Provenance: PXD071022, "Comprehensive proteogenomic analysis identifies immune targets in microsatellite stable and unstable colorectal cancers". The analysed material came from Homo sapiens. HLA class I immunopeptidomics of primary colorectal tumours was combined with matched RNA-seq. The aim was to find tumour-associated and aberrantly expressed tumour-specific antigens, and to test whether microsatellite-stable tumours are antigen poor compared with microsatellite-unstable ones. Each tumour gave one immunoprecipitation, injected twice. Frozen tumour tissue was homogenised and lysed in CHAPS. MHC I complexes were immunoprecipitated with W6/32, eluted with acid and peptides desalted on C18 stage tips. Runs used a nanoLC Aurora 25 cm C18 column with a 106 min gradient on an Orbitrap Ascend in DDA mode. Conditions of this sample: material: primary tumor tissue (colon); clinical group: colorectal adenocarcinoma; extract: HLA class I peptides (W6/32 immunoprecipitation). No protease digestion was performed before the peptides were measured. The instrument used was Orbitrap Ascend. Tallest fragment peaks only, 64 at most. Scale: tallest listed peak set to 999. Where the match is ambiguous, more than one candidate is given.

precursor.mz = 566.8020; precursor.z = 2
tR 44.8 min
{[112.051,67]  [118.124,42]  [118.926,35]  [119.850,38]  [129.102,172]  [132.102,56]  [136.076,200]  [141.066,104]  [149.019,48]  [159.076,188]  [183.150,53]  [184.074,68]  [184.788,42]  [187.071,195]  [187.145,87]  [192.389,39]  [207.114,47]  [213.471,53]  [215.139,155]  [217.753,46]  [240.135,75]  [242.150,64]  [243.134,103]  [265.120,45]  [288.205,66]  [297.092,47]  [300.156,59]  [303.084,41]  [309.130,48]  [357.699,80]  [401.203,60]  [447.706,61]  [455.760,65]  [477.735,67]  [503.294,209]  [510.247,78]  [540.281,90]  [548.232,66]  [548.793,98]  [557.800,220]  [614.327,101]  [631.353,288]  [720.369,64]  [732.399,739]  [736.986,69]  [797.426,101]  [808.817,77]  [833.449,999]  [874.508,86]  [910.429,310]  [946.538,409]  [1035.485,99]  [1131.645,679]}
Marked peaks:
- y1, 132.102
- a2, 159.076
- b2, 187.071
- internal LT-CO, 187.145
- internal LT, 215.139
- internal EL, 243.134
- y2, 288.205
- b3, 300.156
- y6-H2O^2, 357.699
- b4, 401.203
- y4, 503.294
- p-H2O^2, 557.800
- y5-NH3, 614.327
- y5, 631.353
- y6, 732.399
- y7, 833.449
- y8, 946.538
ID: GELTTQNTRL (prob. 99%)
PTMs: none; Calculated mass: 1131.5884 Da; Matched intensity: 54%; Bonds covered: 7 of 9; Source protein: Exocyst complex component 4 (EXOC4, Q96A65); Organism: Homo sapiens; Observed mass: 1131.589 Da; Order not fixed by the main ion series: G1-E2, N7-T8